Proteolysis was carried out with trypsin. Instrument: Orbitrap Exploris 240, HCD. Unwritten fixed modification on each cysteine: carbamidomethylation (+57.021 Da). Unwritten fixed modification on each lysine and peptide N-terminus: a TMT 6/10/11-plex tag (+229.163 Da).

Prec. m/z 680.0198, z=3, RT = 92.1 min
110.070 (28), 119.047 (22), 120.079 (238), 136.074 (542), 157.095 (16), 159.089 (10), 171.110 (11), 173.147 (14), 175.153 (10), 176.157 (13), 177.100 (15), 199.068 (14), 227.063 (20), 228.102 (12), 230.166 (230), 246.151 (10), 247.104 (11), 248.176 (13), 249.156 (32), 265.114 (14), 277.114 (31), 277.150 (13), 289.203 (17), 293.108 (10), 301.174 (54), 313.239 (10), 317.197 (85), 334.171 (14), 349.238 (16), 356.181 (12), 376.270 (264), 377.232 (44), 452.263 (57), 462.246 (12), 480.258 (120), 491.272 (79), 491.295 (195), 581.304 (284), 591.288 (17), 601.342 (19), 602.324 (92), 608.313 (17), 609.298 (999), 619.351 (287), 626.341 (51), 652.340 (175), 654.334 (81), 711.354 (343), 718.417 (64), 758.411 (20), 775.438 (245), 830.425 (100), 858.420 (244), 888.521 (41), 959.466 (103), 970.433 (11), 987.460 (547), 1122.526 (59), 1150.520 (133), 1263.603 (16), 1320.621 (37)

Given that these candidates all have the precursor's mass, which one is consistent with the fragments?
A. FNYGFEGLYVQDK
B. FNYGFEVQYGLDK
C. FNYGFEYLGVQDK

Answer C: FNYGFEYLGVQDK. The matched b and y ions number 12 for A, 9 for B and 16 for C.

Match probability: 99%
Marked peaks: 987.460 b6+ | 136.074 immonium Y | 711.354 b4+ | 619.351 y3+ | 376.270 y1+ | 775.438 y5+ | 858.420 b5+ | 120.079 immonium F | 230.166 intact tag | 491.295 y2+ | 1150.520 b7+ | 959.466 a6+ | 830.425 a5+ | 602.324 y3-NH3+ | 654.334 b3+ | 491.272 b2+ | 718.417 y4+ | 1122.526 a7+ | 301.174 y3-H2O++ | 626.341 a3+ | 377.232 b1+ | 888.521 y6+ | 1320.621 b9+ | 249.156 YL-CO internal | 277.114 FE internal | 758.411 y5-NH3+ | 601.342 y3-H2O+ | 157.095 GV internal | 349.238 a1+ | 1263.603 b8+ | 265.114 EY-CO internal | 334.171 YLG internal | 277.150 YL internal | 171.110 LG internal | 970.433 b6-NH3+ | 246.151 y2++ | 293.108 EY internal